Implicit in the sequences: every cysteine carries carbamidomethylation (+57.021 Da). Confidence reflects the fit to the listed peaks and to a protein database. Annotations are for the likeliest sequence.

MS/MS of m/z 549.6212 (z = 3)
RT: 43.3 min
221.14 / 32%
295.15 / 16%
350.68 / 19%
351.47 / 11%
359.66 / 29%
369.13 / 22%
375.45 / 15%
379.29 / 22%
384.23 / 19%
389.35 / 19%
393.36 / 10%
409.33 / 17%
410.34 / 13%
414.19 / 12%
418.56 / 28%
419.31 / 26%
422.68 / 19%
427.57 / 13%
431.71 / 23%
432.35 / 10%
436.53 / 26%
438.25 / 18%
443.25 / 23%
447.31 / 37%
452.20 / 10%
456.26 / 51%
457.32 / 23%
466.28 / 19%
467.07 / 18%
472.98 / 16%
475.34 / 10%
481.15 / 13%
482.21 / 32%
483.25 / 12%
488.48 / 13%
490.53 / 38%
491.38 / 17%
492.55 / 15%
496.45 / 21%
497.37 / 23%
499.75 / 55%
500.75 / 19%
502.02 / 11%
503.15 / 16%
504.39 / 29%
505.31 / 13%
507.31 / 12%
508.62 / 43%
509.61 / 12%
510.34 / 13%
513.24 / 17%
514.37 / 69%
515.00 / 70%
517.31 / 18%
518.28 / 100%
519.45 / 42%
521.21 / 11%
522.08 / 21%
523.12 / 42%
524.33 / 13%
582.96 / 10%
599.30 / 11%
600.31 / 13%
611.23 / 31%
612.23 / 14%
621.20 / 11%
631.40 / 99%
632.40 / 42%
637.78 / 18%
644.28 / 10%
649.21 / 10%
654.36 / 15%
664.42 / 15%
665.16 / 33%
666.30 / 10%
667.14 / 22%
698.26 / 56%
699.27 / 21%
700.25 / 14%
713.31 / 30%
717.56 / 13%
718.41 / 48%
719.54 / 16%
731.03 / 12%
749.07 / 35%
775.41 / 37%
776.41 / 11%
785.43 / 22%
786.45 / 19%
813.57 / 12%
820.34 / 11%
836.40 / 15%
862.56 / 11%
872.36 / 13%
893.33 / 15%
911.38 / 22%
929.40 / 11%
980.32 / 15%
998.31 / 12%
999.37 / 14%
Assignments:
482.21 → y4+
611.23 → y5+ +E
698.26 → y6+ +S
393.36 → y7++ +S
872.36 → y8+ +S
929.40 → y9+ +G
508.62 → y10++ +S
518.28 → b4+
631.40 → b5+ +L
718.41 → b6+ +S
359.66 → b6++
775.41 → b7+ +G
862.56 → b8+ +S
431.71 → b8++
475.34 → b9++ +S
749.07 → b14++
483.25 → y4+ isotope
519.45 → b4+ isotope
612.23 → y5+ isotope
632.40 → b5+ isotope
699.27 → y6+ isotope
719.54 → b6+ isotope
776.41 → b7+ isotope
Proposed peptide: R(+6)ILELSGSSSEDSEK(+4), 99%
Formula: C60[13C]6H109[2H]4N19O29; Theoretical neutral mass: 1645.8404 Da; Share of listed intensity explained: 33%; Backbone bonds with an ion: 9 of 14; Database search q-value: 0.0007; Species: Homo sapiens; Observed mass: 1645.842 Da; Residues the ladder does not order: R1-E4, D12-E14

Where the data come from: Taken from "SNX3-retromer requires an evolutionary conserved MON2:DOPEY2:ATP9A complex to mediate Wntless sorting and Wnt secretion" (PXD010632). The sample analysed here came from Homo sapiens. Recorded for this sample: strain: RPE-1; material: cell lysate; extract: GFP nanotrap immunoprecipitation; silac channels: GFP (light), GFP-SNX3 (medium), GFP-SNX12 (heavy). The digesting enzyme was trypsin. Mass spectrometer LTQ Orbitrap Velos, fragmentation CID. MS2 resolution: low (0.5 m/z tolerance).